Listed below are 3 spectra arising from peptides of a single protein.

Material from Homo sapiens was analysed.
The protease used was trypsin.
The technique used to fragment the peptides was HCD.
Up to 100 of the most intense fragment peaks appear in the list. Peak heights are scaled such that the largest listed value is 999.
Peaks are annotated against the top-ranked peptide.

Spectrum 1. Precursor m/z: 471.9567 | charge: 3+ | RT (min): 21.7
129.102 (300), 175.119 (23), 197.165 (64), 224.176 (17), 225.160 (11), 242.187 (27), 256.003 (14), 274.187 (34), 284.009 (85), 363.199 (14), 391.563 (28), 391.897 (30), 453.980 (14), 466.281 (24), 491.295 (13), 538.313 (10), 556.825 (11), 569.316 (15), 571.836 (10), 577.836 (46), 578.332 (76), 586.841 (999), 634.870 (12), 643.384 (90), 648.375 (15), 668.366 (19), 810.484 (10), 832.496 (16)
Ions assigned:
  175.119 y1 +R
  363.199 y3 +ST
  491.295 y4 +K
  832.496 y7 +EVL
  538.313 y9^2+ +SR
  586.841 y10^2+ +P
  391.563 y10^3+
  643.384 y11^2+ +I
  242.187 b2 +KI
  810.484 b7
  577.836 y10-18^2+
  578.332 y10-17^2+
  634.870 y11-17^2+
  224.176 b2-18
  225.160 b2-17
  466.281 prec-17^3+
  391.897 y10^3+ 13C
Putative IDs:
* KIPSREVLKSTR (confidence 99%)

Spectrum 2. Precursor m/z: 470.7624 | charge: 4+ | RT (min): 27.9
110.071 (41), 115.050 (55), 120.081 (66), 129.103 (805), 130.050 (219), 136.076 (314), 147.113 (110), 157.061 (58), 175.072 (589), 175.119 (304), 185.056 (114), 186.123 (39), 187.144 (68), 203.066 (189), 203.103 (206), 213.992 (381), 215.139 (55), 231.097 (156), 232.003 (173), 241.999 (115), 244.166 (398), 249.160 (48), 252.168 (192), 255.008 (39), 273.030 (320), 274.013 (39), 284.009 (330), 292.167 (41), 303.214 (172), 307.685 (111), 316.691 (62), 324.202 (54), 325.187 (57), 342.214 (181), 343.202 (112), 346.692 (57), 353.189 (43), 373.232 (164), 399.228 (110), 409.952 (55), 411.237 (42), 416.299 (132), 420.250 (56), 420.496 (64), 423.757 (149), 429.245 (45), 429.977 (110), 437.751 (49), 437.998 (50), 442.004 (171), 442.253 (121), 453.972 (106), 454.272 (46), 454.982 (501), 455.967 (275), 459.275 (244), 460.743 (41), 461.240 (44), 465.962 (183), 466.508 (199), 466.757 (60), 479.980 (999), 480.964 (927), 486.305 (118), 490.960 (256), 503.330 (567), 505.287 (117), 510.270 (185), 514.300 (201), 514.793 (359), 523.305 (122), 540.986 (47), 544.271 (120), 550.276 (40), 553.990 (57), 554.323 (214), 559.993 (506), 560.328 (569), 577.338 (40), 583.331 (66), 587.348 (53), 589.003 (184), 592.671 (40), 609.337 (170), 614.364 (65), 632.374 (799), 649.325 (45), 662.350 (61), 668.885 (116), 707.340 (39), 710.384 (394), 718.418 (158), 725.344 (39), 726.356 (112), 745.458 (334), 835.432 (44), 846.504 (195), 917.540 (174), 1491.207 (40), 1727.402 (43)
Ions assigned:
  175.119 y1 +R
  303.214 y2 +K
  416.299 y3 +L
  503.330 y4 +S
  252.168 y4^2+
  632.374 y5 +E
  316.691 y5^2+
  745.458 y6 +I
  373.232 y6^2+
  249.160 y6^3+
  846.504 y7 +T
  423.757 y7^2+
  917.540 y8 +A
  459.275 y8^2+
  523.305 y9^2+ +Q
  587.348 y10^2+ +K
  668.885 y11^2+ +Y
  718.418 y12^2+ +V
  540.986 y14^3+ +GK
  559.993 y15^3+ +G
  420.250 y15^4+
  589.003 y16^3+ +S
  442.004 y16^4+
  203.066 b2 +DS
  544.271 b6
  707.340 b7 +Y
  835.432 b8 +K
  486.305 y4-17
  614.364 y5-18
  307.685 y5-18^2+
  514.300 y9-18^2+
  514.793 y9-17^2+
  185.056 b2-18
  175.072 a2
  466.508 prec-17^4+
  115.050 int(GG)
  186.123 int(GK)
  187.144 int(TI-28)
  215.139 int(TI)
  292.167 int(YK)
  342.214 int(GGKV)
  429.245 int(KQAT)
  136.076 Y immonium
  442.253 y16^4+ 13C
  466.757 prec-17^4+ 13C
  560.328 y15^3+ 13C
Putative IDs:
* DSGGKVYKQATIESLKR (confidence 99%)

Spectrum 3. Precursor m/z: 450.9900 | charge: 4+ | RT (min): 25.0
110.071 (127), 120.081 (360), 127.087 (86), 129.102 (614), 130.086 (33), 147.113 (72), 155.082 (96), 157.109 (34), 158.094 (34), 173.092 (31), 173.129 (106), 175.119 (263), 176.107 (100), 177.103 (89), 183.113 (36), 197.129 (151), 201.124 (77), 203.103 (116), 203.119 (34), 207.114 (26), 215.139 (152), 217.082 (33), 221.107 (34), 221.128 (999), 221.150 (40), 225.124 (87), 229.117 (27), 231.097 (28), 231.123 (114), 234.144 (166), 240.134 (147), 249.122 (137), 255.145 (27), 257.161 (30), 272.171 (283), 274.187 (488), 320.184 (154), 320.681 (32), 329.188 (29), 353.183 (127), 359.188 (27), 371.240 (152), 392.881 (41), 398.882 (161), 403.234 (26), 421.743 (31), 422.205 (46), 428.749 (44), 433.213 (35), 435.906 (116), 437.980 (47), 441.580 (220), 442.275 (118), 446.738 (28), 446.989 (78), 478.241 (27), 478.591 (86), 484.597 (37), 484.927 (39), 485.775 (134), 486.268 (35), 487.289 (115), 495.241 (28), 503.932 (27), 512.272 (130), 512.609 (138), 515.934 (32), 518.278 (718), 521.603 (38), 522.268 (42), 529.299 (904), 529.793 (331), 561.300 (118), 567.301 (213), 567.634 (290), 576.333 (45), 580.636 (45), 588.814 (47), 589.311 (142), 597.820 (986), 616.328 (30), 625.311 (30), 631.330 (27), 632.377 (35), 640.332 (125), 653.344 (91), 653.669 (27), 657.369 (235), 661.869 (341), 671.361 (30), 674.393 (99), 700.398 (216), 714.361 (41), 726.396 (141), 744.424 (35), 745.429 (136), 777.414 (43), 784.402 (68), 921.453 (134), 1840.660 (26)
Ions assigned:
  175.119 y1 +R
  274.187 y2 +V
  403.234 y3 +E
  700.398 y6 +PSI
  428.749 y7^2+ +R
  485.775 y8^2+ +N
  529.299 y9^2+ +S
  597.820 y10^2+ +H
  398.882 y10^3+
  661.869 y11^2+ +K
  441.580 y11^3+
  726.396 y12^2+ +E
  484.597 y12^3+
  518.278 y13^3+ +T
  567.301 y14^3+ +F
  249.122 b2 +TF
  157.109 y1-18
  158.094 y1-17
  257.161 y2-17
  588.814 y10-18^2+
  589.311 y10-17^2+
  221.128 a2
  446.738 prec-17^4+
  173.129 int(SI-28)
  183.113 int(SI-18)
  201.124 int(SI)
  203.103 int(TE-28)
  229.117 int(EV)
  231.097 int(TE)
  495.241 int(HSNR)
  110.071 H immonium
  120.081 F immonium
  484.927 y12^3+ 13C
  567.634 y14^3+ 13C
Putative IDs:
* TFTEKHSNRPSIEVR (confidence 99%)

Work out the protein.
Transcription elongation factor A N-terminal and central domain-containing protein 2 (TCEANC2, Q96MN5).

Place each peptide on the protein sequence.
DSGGKVYKQATIESLKR (19-35), KIPSREVLKSTR (69-80), TFTEKHSNRPSIEVR (109-123).

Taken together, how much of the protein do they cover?
44 of its 208 residues (21%).